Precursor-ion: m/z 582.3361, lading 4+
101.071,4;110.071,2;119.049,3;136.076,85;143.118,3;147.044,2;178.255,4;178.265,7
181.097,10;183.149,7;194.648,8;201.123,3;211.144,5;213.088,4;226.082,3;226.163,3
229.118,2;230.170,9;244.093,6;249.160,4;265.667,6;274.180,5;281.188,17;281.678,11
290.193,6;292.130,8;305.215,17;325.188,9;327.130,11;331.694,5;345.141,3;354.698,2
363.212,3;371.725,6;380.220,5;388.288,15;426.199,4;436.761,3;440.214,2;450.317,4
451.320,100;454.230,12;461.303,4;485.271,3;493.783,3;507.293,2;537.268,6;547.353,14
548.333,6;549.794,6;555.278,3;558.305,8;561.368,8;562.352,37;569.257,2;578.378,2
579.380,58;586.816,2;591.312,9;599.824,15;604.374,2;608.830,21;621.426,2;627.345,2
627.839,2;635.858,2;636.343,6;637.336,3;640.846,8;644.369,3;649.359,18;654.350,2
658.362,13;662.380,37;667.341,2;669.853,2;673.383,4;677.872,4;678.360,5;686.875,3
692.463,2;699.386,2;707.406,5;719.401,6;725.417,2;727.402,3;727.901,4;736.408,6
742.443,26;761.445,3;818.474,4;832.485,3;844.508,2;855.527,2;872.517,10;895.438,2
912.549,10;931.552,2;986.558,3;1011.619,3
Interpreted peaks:
ion	m/z
y(1)	451.32
y(1)²⁺	226.16
y(2)	579.38
y(2)²⁺	290.19
y(3)	742.44
y(3)²⁺	371.73
y(4)	855.53
y(5)	912.55
y(6)	1011.62
b(2)	547.35
b(2)²⁺	274.18
b(3)	662.38
b(3)²⁺	331.69
b(4)²⁺	380.22
b(5)	872.52
b(5)²⁺	436.76
b(6)	986.56
b(6)²⁺	493.78
b(7)²⁺	558.31
b(8)²⁺	608.83
b(9)²⁺	658.36
b(11)²⁺	736.41
y(2)-H2O	561.37
y(2)-NH3	562.35
y(2)-NH3²⁺	281.68
y(3)-NH3	725.42
y(3)-NH3²⁺	363.21
y(10)-NH3²⁺	719.40
b(2)-NH3²⁺	265.67
b(3)-H2O	644.37
b(6)-NH3²⁺	485.27
b(7)-NH3²⁺	549.79
b(8)-H2O²⁺	599.82
b(9)-H2O²⁺	649.36
b(10)-NH3²⁺	699.39
b(11)-H2O²⁺	727.40
internal-PL-CO	183.15
internal-TV	201.12
internal-PL	211.14
internal-DP	213.09
internal-NE-H2O	226.08
internal-NE	244.09
internal-YQ	292.13
internal-PLN	325.19
internal-NET-H2O	327.13
internal-NET	345.14
internal-DPLN	440.21
internal-PLNE	454.23
internal-K[+304.2071]D	548.33
internal-PLNET	555.28
internal-PLNETV	654.35
immonium Q	101.07
immonium Y	136.08
cleaved tag	305.22
b(11)-H2O²⁺ M+1	727.90
Proposed sequence: NK[+304.2071]DPLNETVVGLYQK[+304.2071]
Probability: 99%
PTMs: a TMTpro tag on K2 and a TMTpro tag on K15
Error: -1.6 ppm
Share of listed intensity explained: 78%
Backbone bonds with an ion: 13 of 14
Precursor neutral mass: 2325.315 Da

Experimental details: The material is from Mus musculus. Sample details: material: heart. Enzymatic digestion was performed using trypsin. Fragmentation was carried out by HCD, with Orbitrap Fusion Lumos as the instrument.